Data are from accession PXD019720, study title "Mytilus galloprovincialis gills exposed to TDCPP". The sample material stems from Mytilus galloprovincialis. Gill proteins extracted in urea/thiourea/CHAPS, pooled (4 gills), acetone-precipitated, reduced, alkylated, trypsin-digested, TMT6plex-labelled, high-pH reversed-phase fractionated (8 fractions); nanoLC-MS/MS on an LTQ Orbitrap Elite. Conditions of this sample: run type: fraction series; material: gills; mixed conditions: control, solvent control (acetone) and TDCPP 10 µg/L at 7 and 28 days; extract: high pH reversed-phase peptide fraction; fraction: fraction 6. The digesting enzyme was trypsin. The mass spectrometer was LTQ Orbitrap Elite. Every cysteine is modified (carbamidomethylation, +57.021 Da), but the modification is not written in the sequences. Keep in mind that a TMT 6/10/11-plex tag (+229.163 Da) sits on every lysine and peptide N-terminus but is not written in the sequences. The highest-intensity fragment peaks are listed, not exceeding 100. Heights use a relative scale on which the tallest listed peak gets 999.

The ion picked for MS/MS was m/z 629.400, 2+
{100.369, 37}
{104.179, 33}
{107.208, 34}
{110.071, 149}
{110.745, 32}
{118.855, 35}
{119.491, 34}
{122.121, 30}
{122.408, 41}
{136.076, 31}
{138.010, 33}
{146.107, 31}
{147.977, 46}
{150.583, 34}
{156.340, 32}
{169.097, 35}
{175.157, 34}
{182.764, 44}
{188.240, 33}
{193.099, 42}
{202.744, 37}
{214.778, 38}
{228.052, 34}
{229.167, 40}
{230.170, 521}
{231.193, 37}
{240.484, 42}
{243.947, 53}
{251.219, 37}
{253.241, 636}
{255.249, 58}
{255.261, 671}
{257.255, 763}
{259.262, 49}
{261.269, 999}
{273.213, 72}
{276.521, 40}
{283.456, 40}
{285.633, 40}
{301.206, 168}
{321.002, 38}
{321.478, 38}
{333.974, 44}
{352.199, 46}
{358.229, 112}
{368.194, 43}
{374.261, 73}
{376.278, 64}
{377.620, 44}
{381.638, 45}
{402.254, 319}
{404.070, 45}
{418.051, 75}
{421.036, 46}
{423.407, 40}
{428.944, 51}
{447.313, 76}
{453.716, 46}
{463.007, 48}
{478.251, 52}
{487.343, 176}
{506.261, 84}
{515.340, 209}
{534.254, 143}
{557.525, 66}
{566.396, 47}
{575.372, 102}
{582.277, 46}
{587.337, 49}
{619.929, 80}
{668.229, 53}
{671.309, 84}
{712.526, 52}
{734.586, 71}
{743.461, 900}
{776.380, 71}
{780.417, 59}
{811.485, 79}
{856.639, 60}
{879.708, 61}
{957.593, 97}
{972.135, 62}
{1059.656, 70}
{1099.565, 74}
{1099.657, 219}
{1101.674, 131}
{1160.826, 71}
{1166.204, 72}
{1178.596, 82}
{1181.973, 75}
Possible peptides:
1. ATIPAQAK: 98%
Chemical formula: C51[13C]8H102N12[15N]2O15 | Intensity explained: 29% | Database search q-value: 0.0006 | Source protein: Nuclear pore complex protein Nup214 (MGAL_10B027337, A0A8B6FIV9) | Protein positions: 182-189 | Organism: Mytilus galloprovincialis | Neutral mass: 1256.785 Da | Residues whose order the peaks leave open: P4-A5
Annotated peaks: y1+ = 376.278; y2+ = 447.313; y3+ = 575.372; y5+ = 743.461; y7+ = 957.593; b1+ = 301.206; b2+ = 402.254; b3+ = 515.340; b6+ = 811.485; a1+ = 273.213; a2+ = 374.261; a3+ = 487.343; internal-PAQA = 368.194; tag ion = 230.170